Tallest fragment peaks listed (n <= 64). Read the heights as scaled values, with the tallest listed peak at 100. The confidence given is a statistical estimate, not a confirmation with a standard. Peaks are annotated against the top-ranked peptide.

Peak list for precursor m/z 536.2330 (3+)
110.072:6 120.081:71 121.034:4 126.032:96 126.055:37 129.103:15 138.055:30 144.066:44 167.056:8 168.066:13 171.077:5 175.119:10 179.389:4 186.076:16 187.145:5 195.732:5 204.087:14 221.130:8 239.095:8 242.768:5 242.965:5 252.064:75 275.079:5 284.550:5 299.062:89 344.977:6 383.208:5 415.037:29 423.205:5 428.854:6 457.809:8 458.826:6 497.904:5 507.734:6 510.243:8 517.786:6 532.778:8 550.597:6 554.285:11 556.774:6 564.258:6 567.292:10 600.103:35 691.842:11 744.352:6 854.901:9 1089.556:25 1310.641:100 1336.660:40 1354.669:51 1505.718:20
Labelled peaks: none made
Candidate peptides: no confident match
Neutral mass: 1605.677 Da

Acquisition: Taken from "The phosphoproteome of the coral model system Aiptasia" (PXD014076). Organism of origin: Exaiptasia diaphana. The sample: material: whole anemones; extract: TiO2 phosphopeptide enrichment after high pH fractionation. Proteins were proteolysed with trypsin. Where isotope peaks gave a fragment's charge, it was converted to its singly charged m/z.